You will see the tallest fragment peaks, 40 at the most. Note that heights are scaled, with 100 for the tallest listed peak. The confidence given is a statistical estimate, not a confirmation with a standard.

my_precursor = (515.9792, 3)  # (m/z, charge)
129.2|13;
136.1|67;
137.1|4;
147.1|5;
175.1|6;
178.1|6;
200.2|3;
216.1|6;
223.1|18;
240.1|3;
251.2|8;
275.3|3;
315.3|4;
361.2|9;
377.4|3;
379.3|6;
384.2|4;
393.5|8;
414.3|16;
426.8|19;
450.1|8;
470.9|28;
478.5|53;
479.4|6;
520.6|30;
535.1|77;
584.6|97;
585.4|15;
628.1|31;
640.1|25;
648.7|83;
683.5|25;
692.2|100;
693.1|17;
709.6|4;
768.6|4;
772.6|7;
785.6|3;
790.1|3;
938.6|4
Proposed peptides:
1. YSQVLGLGGRIVRK - 99%
Modifications: none; Molecular formula: C69H120N22O18; Precursor mass error: +0.4 ppm; Intensity explained: 64%; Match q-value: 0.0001; Protein match: DNA repair protein XRCC1 (XRCC1, P18887); Location: 370-383; Taxon: Homo sapiens; Measured neutral mass: 1544.916 Da
Assigned peaks:
129.2|13 "?";
136.1|67 "imm Y";
137.1|4 "?";
147.1|5 "?";
175.1|6 "?";
178.1|6 "?";
200.2|3 "?";
216.1|6 "?";
223.1|18 "a2";
240.1|3 "?";
251.2|8 "b2";
275.3|3 "?";
315.3|4 "?";
361.2|9 "b3-H2O";
377.4|3 "?";
379.3|6 "b3";
384.2|4 "?";
393.5|8 "y7++";
414.3|16 "?";
426.8|19 "?";
450.1|8 "y8++";
470.9|28 "?";
478.5|53 "b4 or y9++";
479.4|6 "?";
520.6|30 "?";
535.1|77 "y10++";
584.6|97 "y11++";
585.4|15 "?";
628.1|31 "?";
640.1|25 "?";
648.7|83 "y12++ or b6";
683.5|25 "?";
692.2|100 "y13++";
693.1|17 "?";
709.6|4 "?";
768.6|4 "?";
772.6|7 "?";
785.6|3 "y7";
790.1|3 "?";
938.6|4 "?"

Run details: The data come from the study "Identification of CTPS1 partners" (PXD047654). The sample was obtained from Homo sapiens. Conditions of this sample: strain: HEK293T; material: cells; extract: GFP-Trap immunoprecipitate, on-bead tryptic digest. The peptides come from proteins digested with trypsin. Acquisition details: instrument Orbitrap Fusion, fragmentation HCD. Fragment tolerance: 0.5 m/z.